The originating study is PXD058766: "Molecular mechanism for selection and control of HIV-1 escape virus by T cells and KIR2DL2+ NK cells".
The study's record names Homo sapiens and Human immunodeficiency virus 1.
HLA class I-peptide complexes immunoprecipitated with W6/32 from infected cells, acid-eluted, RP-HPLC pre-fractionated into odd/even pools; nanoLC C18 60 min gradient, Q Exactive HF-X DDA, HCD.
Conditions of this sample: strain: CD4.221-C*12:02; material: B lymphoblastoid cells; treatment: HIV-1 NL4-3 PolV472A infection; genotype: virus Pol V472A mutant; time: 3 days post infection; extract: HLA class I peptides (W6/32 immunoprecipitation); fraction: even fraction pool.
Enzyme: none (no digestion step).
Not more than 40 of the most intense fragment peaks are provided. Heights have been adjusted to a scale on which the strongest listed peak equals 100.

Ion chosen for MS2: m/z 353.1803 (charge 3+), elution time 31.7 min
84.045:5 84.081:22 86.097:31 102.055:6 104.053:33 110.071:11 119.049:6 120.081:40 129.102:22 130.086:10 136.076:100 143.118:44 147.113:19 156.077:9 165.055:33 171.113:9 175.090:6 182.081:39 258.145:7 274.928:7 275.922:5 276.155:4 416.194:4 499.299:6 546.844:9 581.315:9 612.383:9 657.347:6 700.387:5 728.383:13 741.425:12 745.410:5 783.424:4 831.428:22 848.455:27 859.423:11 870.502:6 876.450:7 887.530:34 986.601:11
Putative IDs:
- MARKAGNFY | low
Neutral mass: 1056.519 Da
Peak assignments: immonium Y 136.076, immonium F 120.081, y1 182.081, immonium M 104.053, a8 848.455, immonium K-NH3 84.081, b8-NH3 859.423, b8 876.450, a2 175.090